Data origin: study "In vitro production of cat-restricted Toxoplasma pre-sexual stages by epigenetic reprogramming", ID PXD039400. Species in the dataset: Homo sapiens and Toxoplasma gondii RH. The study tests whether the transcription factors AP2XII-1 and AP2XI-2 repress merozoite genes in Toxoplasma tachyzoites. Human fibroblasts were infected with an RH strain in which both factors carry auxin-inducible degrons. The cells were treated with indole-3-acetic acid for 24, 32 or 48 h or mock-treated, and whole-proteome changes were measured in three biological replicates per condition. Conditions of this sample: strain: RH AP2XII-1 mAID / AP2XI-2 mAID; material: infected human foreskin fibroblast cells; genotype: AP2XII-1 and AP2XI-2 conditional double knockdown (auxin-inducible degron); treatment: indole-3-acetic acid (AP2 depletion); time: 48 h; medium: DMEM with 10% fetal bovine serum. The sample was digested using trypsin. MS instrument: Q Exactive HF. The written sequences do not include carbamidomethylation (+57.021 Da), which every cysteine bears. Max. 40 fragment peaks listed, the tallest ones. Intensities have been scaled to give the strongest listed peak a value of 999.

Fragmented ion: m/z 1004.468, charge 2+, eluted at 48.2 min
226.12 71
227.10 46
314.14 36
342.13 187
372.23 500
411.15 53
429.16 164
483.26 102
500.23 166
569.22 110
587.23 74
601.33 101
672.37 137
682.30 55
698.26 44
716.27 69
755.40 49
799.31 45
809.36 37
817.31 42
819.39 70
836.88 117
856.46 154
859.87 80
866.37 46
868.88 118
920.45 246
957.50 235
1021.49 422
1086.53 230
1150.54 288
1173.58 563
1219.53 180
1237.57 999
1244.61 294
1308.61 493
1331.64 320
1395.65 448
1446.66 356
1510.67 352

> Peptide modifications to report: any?
Yes, the peptide carries oxidation on M13.

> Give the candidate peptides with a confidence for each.
LASPEDSASETTM[Oxidation]ATQPQK
Estimated confidence: very high
Other candidates: nothing close

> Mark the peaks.
226.12 int QP; 227.10 int PE; 314.14 int SPE; 342.13 int PED; 372.23 y3; 429.16 int SPED; 483.26 y4-NH3; 587.23 int PEDSAS; 601.33 y5; 672.37 y6; 682.30 b7-H2O; 755.40 y7-CH4SO; 819.39 y7; 836.88 y16-CH4SO++; 859.87 y16-H2O++; 868.88 y16++; 920.45 y8; 957.50 y9-CH4SO; 1021.49 y9; 1150.54 y10; 1173.58 y11-CH4SO; 1237.57 y11; 1244.61 y12-CH4SO; 1308.61 y12; 1331.64 y13-CH4SO; 1395.65 y13; 1510.67 y14

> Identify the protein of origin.
GAP45 (BN1205_064420, A0A0F7V9A2, Toxoplasma gondii), residues 161 to 179.

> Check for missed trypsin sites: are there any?
No missed cleavages.